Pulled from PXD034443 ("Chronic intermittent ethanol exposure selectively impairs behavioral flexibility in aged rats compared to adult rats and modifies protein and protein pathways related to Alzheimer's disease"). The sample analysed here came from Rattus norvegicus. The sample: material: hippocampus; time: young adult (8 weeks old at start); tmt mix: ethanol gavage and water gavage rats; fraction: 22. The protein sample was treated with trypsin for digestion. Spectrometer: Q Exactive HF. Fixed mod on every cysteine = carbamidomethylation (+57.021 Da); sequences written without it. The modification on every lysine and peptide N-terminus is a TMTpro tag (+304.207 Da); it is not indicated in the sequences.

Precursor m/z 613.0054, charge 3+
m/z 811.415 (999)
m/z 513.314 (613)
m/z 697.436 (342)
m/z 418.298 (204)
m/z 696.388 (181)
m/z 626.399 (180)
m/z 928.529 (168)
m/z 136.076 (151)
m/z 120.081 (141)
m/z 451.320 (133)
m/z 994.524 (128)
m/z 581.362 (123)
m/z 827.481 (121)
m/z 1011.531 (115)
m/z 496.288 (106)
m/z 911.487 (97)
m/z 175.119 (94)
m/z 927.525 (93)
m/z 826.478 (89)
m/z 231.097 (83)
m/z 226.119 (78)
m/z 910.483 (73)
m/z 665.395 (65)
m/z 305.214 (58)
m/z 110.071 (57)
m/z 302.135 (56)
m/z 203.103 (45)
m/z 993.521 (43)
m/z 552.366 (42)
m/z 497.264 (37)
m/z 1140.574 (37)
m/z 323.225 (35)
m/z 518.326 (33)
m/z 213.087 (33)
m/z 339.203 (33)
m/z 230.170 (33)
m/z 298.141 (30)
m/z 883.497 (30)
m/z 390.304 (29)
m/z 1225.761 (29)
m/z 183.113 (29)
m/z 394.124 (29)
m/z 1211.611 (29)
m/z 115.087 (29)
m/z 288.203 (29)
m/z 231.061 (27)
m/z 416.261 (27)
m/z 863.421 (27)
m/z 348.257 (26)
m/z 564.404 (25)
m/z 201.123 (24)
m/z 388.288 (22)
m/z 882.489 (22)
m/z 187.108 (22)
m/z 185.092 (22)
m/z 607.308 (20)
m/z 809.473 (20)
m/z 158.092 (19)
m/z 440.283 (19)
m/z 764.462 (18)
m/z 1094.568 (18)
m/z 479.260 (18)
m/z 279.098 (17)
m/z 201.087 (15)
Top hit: LYDDVTEALPQLR
How sure: very strong
Mods: only the fixed ones; Calculated mass: 1835.9954 Da; Precursor error: -0.5 ppm; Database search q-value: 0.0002; From protein: Probable proline--tRNA ligase, mitochondrial (Pars2, Q5M7W7); Residues: 393-405; Species: Rattus norvegicus; Residues whose order the peaks leave open: none
Assignments:
136.076	imm Y
158.092	y1-NH3
175.119	y1
183.113	int VT-H2O
201.087	int EA
201.123	int VT
203.103	int TE-CO
213.087	int TE-H2O
226.119	int PQ
231.061	int DD
231.097	int TE
279.098	int YD
288.203	y2
302.135	int TEA
305.214	tag ion
339.203	int LPQ
390.304	a1
394.124	int YDD
416.261	y3
418.298	b1
496.288	y4-NH3
513.314	y4
581.362	b2
626.399	y5
696.388	b3
697.436	y6
811.415	b4
826.478	y7
882.489	a5
910.483	b5
927.525	y8
993.521	b6-H2O
1011.531	b6
1140.574	b7
1211.611	b8